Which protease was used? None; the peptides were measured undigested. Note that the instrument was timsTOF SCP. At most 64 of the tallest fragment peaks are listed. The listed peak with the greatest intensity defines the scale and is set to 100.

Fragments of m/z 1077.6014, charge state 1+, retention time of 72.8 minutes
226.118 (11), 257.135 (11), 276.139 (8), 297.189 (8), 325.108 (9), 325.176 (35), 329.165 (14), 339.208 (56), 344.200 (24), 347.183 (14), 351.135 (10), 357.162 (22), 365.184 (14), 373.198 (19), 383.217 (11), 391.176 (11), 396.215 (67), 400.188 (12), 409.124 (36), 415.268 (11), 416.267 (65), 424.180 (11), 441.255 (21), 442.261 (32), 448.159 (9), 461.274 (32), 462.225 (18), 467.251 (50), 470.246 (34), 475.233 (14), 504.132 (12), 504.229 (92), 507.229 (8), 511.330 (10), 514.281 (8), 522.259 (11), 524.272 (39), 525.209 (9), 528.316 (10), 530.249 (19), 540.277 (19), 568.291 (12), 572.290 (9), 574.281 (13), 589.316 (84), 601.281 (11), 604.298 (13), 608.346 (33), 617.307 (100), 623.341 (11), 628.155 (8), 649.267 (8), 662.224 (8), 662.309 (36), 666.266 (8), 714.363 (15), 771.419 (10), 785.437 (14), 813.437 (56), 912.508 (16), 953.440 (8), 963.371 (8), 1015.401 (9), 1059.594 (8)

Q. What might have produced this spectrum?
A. LPGAMFPVVF
ID confidence: confident, 99%

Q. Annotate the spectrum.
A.
ion	m/z
PGA internal	226.118
b4	339.208
FPV internal	344.200
PGAM internal	357.162
y4	461.274
b5	470.246
MFPV internal	475.233
PGAMF internal	504.229
a6	589.316
PGAMFP internal	601.281
y5	608.346
b6	617.307
b7	714.363
a8	785.437
b8	813.437
b9	912.508
parent-H2O	1059.594